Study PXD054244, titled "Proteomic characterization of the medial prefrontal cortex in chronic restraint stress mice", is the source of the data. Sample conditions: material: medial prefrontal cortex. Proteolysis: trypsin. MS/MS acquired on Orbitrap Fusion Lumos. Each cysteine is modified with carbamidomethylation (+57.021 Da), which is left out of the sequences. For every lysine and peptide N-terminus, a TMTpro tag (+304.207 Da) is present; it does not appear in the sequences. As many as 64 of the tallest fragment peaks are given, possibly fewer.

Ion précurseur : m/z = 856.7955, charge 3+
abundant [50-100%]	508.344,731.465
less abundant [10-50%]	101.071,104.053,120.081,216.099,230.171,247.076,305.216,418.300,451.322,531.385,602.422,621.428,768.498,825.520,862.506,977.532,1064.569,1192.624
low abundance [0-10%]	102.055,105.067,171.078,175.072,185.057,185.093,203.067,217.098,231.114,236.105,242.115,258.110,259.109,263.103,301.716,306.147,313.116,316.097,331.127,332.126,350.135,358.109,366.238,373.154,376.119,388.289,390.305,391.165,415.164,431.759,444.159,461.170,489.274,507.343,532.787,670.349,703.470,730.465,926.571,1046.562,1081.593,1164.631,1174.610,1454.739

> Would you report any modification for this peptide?
Modifications to report: none.

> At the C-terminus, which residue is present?
Lysine, i.e. K.

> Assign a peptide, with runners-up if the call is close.
LLAEMDSQFDSTTGFLGK (confidence 99%)

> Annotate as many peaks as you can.
101.071  imm Q
102.055  imm E
104.053  imm M
120.081  imm F
175.072  internal DS-CO
185.057  internal DS-H2O
203.067  internal DS
216.099  internal SQ
247.076  internal MD
263.103  internal FD
305.216  whole tag
306.147  internal TGF
313.116  internal DSQ-H2O
331.127  internal DSQ
332.126  internal FDS-H2O
350.135  internal FDS
358.109  internal EMD-H2O
376.119  internal EMD
390.305  a1
391.165  internal QFD
418.300  b1
451.322  y1
508.344  y2
531.385  b2
602.422  b3
621.428  y3
703.470  a4
731.465  b4
768.498  y4
825.520  y5
862.506  b5
926.571  y6
977.532  b6
1046.562  b7-H2O
1064.569  b7
1164.631  a8
1174.610  b8-H2O
1192.624  b8

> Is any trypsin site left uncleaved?
None.

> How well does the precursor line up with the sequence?
The computed m/z is 856.7886; the error is therefore +8.1 ppm.

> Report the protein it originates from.
BET1 homolog (Bet1, O35623), residues 63 to 80.